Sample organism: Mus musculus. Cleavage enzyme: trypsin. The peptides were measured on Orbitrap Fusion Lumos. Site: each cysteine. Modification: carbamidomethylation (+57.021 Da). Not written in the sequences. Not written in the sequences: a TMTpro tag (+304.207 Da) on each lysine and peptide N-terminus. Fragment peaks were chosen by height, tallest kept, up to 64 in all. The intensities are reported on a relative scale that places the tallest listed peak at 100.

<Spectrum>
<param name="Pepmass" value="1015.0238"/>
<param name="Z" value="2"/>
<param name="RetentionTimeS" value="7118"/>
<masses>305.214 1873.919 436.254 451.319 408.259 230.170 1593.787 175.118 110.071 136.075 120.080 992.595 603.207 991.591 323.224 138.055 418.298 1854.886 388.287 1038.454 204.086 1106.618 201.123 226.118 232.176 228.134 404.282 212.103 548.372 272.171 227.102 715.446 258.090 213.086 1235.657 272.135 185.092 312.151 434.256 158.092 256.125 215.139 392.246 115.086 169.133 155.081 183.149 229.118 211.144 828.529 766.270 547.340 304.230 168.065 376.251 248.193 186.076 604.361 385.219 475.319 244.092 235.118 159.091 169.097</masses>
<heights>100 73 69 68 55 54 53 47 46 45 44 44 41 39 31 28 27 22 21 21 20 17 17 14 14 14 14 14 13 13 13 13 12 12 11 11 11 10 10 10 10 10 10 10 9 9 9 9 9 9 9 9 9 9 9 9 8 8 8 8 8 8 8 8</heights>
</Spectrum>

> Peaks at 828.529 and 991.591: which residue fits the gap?
The interval measures 163.062 and matches tyrosine (Y), residue mass 163.063.

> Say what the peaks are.
175.118 -> y1+ +R, 715.446 -> y6+, 828.529 -> y7+ +L, 991.591 -> y8+ +Y, 1106.618 -> y9+ +D, 1235.657 -> y10+ +E, 1593.787 -> y13+ +PCT, 436.254 -> b1+ +M, 1038.454 -> b6+, 158.092 -> y1-NH3+, 272.135 -> y2-NH3+, 385.219 -> y3-NH3+, 408.259 -> a1+, 603.207 -> int. PCTED, 766.270 -> int. PCTEDY, 136.075 -> Y immonium, 305.214 -> tag ion, 992.595 -> y8+ isotope

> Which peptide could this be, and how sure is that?
MPCTEDYLSLILNR [high]

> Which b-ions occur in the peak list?
b1 and b6.

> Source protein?
Albumin (ALB, P02769, Bos taurus), residues 469 to 482.

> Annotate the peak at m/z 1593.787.
The annotation at m/z 1593.787 is y13+, which stands for the last 13 residues (PCTEDYLSLILNR), charge 1+.